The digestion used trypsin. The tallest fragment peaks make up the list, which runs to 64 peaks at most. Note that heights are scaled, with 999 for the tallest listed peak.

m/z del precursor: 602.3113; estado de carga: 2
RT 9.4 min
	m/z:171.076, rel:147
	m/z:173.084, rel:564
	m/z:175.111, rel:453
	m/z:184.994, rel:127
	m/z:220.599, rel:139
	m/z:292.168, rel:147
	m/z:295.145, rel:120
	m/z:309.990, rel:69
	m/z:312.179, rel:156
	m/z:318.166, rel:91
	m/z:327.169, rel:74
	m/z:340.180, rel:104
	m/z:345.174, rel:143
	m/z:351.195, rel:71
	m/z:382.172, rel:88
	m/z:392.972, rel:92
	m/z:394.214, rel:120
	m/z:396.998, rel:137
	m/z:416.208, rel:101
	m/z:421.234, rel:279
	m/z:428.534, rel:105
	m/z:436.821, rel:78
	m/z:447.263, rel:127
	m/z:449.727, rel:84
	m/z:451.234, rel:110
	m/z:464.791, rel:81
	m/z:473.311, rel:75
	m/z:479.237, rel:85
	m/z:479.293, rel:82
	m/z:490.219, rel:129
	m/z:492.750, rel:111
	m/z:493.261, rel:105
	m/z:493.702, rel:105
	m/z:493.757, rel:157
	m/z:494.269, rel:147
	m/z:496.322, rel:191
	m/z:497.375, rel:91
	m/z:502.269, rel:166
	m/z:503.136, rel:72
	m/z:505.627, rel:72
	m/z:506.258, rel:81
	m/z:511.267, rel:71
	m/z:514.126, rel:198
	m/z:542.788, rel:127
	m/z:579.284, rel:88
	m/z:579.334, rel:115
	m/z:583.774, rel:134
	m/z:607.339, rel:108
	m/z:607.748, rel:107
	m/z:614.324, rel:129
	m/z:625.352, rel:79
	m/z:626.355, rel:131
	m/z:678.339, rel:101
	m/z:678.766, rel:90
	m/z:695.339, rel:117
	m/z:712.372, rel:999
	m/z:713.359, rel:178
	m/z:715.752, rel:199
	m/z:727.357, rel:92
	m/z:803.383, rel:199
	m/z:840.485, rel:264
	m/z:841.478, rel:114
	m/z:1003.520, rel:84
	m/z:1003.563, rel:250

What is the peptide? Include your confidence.
EAYKSEIAHR - 98%

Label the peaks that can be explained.
712.372 is y6, 840.485 is y7, 803.383 is b7-18, 502.269 is y8(2+), 493.757 is y8-17(2+), 312.179 is y2, 695.339 is y6-17, 451.234 is EIAH internal, 607.339 is y5-18, 493.261 is y8-18(2+), 579.284 is b5, 1003.520 is y8, 506.258 is b9-18(2+), 625.352 is y5

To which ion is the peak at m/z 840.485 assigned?
The signal at m/z 840.485 corresponds to y7, namely the last 7 residues (KSEIAHR), charge 1+.

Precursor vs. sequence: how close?
Error in ppm: +3.0 (calculated m/z 602.3095).